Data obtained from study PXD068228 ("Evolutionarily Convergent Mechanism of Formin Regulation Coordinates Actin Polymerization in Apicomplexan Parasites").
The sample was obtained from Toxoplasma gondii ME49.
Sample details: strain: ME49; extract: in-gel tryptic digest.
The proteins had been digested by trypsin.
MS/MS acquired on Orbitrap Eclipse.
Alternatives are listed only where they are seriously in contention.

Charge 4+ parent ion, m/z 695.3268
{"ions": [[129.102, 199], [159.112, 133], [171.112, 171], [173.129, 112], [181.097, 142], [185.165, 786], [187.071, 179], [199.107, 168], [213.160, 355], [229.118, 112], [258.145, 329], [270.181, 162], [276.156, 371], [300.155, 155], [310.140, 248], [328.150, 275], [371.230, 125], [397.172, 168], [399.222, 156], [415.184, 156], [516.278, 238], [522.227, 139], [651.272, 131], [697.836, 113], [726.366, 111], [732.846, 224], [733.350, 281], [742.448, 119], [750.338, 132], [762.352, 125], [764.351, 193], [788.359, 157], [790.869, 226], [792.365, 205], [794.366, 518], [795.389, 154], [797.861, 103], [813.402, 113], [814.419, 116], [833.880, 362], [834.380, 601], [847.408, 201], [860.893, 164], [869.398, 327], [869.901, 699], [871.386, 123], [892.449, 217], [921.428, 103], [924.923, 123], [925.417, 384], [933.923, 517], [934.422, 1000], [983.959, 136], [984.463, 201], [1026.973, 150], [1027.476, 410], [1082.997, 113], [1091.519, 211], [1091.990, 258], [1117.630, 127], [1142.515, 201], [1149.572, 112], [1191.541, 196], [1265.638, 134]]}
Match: VLGEPTESVEASDAEDEKKLEMDEK, 0.99
Error: -0.7 ppm; Share of listed intensity explained: 58%; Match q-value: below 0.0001; From protein: transaldolase (TGME49_229360, S8F088); Protein positions: 485-509; Precursor neutral mass: 2777.278 Da; Residues the ladder does not order: V1-L2, P5-E7, S12-D13, A14-D16, E17-K18, M22-D23, E24-K25
Peaks accounted for:
934.422: y16^2+ iso1
185.165: a2
834.380: y14^2+ iso1
933.923: y16^2+
925.417: y16-NH3^2+
276.156: y2
833.880: y14^2+
213.160: b2
258.145: y2-H2O
869.398: y15^2+
733.350: y12^2+ iso1
328.150: int(EPT)
310.140: int(EPT-H2O)
732.846: y12^2+
892.449: y7
129.102: y1-H2O
764.351: y6
860.893: y15-NH3^2+
270.181: b3
399.222: b4
415.184: int(PTES)
300.155: int(LGE)
795.389: b8-H2O
1026.973: y18^2+
522.227: y4
651.272: y5
371.230: a4
924.923: y16-H2O^2+
813.402: b8
1149.572: y9
726.366: b7